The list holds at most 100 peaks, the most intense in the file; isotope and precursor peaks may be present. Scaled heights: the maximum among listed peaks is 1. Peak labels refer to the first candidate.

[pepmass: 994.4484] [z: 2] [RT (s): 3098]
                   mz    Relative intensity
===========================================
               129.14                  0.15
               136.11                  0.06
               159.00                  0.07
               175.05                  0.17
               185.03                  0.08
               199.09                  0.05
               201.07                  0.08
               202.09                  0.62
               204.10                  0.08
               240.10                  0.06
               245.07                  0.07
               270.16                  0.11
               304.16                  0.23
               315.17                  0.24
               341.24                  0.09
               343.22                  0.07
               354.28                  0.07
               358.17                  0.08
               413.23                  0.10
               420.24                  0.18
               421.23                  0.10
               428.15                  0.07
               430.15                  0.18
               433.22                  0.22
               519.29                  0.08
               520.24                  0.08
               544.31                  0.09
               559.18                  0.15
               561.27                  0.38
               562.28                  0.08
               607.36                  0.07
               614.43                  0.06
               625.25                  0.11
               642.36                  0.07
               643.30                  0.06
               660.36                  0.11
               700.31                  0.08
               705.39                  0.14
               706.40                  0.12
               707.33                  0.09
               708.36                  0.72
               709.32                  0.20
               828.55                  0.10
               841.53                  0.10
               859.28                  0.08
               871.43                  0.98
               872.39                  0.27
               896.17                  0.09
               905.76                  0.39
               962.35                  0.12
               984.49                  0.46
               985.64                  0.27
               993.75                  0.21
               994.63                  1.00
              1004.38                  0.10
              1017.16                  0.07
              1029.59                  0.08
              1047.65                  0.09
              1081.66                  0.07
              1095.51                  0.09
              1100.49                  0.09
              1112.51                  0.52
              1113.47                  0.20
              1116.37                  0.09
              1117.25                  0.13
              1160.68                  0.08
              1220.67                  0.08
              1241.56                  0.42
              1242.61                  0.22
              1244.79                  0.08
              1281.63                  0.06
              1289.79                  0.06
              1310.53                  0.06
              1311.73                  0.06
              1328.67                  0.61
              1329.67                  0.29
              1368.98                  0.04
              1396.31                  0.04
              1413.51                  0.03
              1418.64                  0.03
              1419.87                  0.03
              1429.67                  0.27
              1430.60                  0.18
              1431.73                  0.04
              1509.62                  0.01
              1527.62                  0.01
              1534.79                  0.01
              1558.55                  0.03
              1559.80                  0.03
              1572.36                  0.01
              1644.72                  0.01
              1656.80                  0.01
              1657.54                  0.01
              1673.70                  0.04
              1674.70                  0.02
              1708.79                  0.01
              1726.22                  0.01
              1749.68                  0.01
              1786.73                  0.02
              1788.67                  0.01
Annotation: imm Y = 136.11, y(1) = 175.05, b(2)-17 = 185.03, b(2) = 202.09, y(2) = 304.16, b(3) = 315.17, b(4)-17 = 413.23, b(4) = 430.15, y(3) = 433.22, y(4)-17 = 544.31, b(5) = 559.18, y(4) = 561.27, y(4) M+1 = 562.28, b(6)-18 = 642.36, b(6) = 660.36, y(5) = 708.36, y(5) M+1 = 709.32, y(13)-18^2+ = 828.55, b(8)-17 = 859.28, y(6) = 871.43, y(6) M+1 = 872.39, y(7) = 984.49, b(9) = 1004.38, y(8)-17 = 1095.51, b(10)-17 = 1100.49, y(8) = 1112.51, y(8) M+1 = 1113.47, y(9) = 1241.56, y(9) M+1 = 1242.61, y(10)-18 = 1310.53, y(10)-17 = 1311.73, y(10) = 1328.67, y(10) M+1 = 1329.67, y(11) = 1429.67, y(11) M+1 = 1430.60, y(13) = 1673.70, y(13) M+1 = 1674.70
Top candidate: SNLDETSEQLYFQEER - near certain, 99%
Error: +0.8 ppm; Bonds covered: 14 of 15; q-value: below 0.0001; Species: Mus musculus; Precursor neutral mass: 1986.882 Da; Order taken from the database: S1-N2

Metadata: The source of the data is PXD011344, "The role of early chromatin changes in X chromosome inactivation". The biological source of the sample is Mus musculus. Sample conditions: strain: TX1072 female embryonic stem cell line or derived clone; material: embryonic stem cell nuclear extract; extract: anti-FLAG immunoprecipitation, on-bead digest. The proteins underwent trypsin digestion. Precursors were fragmented using HCD; instrument: Orbitrap Fusion. Fragment m/z values are accurate only to about 0.5.